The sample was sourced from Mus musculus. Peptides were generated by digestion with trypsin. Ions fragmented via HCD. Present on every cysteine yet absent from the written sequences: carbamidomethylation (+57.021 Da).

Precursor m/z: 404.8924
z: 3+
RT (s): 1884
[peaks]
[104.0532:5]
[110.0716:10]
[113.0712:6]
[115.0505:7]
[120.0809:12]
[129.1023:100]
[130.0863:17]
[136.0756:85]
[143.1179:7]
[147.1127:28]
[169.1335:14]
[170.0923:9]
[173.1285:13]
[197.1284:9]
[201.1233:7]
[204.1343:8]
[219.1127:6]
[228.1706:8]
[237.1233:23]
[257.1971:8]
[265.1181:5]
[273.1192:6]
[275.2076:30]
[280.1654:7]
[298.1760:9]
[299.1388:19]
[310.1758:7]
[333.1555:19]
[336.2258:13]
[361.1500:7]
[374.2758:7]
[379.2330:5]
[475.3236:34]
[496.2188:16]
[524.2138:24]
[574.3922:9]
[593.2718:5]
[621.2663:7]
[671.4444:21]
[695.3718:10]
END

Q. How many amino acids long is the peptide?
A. The peptide has 11 residues.

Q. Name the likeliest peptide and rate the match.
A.
#1 GGTYYPVTVKK | almost certain

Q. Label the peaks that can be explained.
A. y1-18 = 129.1023 | immonium Y = 136.0756 | y4 = 475.3236 | y2 = 275.2076 | y1 = 147.1127 | b5-18 = 524.2138 | int. TY-28 = 237.1233 | y6 = 671.4444 | y1-17 = 130.0863 | int. PV-28 = 169.1335 | int. VT-28 = 173.1285 | y6^2 = 336.2258 | int. PVT = 298.1760 | y5 = 574.3922 | int. PV = 197.1284 | int. VK = 228.1706 | y2-18 = 257.1971 | b6-18 = 621.2663 | y3 = 374.2758 | int. VT = 201.1233 | b2 = 115.0505 | int. PVT-18 = 280.1654 | b4-18 = 361.1500 | int. TY = 265.1181

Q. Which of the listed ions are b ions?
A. b2.

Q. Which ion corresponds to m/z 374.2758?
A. m/z 374.2758 = y3; the last 3 residues (VKK), charge 1+.

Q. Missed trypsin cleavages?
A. Missed cleavage count: 1; located after K10.

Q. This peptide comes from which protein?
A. Methylcrotonoyl-CoA carboxylase beta chain, mitochondrial (Mccc2, Q3ULD5), residues 142 to 152.